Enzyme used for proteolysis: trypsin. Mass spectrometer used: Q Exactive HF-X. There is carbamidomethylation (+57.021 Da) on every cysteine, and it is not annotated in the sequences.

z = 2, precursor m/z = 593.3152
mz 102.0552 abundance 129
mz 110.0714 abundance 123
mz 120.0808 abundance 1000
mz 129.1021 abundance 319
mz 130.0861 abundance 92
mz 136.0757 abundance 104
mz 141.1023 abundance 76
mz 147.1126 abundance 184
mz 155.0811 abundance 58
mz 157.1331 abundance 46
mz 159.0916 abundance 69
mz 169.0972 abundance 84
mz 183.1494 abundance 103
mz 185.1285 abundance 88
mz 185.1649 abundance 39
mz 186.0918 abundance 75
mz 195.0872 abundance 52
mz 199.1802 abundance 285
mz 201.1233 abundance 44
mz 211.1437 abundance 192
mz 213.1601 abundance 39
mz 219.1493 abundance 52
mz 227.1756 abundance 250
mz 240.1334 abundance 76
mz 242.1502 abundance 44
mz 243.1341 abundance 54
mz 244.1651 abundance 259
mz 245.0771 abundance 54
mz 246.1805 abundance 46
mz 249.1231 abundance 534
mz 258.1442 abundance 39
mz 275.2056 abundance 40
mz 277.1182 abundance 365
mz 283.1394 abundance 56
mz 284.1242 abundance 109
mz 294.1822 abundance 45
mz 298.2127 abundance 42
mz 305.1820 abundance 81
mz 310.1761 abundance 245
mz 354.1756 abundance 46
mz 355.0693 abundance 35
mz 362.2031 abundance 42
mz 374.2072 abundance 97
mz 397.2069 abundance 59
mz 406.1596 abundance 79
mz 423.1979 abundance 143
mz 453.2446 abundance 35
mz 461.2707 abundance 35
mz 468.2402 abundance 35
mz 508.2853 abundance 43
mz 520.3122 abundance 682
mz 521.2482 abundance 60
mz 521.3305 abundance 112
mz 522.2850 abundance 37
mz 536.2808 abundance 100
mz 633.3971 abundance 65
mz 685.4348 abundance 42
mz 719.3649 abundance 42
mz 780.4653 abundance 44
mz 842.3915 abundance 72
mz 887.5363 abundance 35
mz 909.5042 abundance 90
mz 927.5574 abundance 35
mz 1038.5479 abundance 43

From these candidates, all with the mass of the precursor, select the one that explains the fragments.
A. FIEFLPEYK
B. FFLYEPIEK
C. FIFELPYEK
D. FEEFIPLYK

FEEFIPLYK, choice D. b and y ion matches: 4 for A, 2 for B, 3 for C and 9 for D.

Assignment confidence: 99%
Interpreted peaks: [(102.0552, "imm E"), (120.0808, "imm F"), (129.1021, "y(1)-H2O+"), (130.0861, "y(1)-NH3+"), (136.0757, "imm Y"), (147.1126, "y(1)+"), (183.1494, "internal IP-CO"), (211.1437, "internal IP"), (249.1231, "a(2)+"), (277.1182, "b(2)+"), (310.1761, "y(2)+"), (374.2072, "internal PLY"), (406.1596, "b(3)+"), (520.3122, "y(4)+"), (633.3971, "y(5)+"), (780.4653, "y(6)+"), (909.5042, "y(7)+"), (1038.5479, "y(8)+")]